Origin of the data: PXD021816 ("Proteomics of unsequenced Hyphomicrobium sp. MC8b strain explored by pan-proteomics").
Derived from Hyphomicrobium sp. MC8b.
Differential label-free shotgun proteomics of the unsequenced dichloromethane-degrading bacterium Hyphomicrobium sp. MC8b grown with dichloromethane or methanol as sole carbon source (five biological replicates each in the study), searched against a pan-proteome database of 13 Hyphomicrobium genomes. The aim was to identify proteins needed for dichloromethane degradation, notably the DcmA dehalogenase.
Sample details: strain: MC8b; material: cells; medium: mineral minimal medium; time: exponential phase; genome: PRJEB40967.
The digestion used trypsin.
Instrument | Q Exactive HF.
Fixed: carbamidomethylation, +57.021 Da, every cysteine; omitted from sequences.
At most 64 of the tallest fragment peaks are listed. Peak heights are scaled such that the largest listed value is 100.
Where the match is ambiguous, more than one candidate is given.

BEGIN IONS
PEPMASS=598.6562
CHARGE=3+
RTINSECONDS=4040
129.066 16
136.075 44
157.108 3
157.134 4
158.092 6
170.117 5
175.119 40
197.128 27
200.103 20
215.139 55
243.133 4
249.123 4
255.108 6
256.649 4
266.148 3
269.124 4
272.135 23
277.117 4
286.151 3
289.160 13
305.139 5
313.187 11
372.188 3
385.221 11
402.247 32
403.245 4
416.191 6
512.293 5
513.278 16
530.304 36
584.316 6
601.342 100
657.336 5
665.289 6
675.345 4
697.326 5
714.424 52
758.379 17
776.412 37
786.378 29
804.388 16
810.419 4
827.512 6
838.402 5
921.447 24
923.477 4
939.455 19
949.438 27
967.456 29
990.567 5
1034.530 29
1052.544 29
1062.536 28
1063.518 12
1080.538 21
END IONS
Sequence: EIFEREYLLAQINR (confidence 99%)
Theoretical neutral mass: 1792.9472 Da | Matched intensity: 82% | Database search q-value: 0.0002 | Order taken from the database: E1-I2, F3-R5
Ions assigned: 136.075 Imm-Y, 157.108 y1-H2O+, 158.092 y1-NH3+, 175.119 y1+, 200.103 internal AQ, 215.139 a2+, 243.133 b2+, 249.123 internal FE-CO, 272.135 y2-NH3+, 277.117 internal FE, 286.151 internal ER, 289.160 y2+, 313.187 internal LAQ, 372.188 b3-H2O+, 385.221 y3-NH3+, 402.247 y3+, 512.293 y4-H2O+, 513.278 y4-NH3+, 530.304 y4+, 584.316 y5-NH3+, 601.342 y5+, 657.336 b5-H2O+, 675.345 b5+, 714.424 y6+, 776.412 y12++, 786.378 b6-H2O+, 804.388 b6+, 810.419 b13++, 827.512 y7+, 939.455 a7+, 949.438 b7-H2O+, 967.456 b7+, 990.567 y8+, 1052.544 a8+, 1062.536 b8-H2O+, 1063.518 b8-NH3+, 1080.538 b8+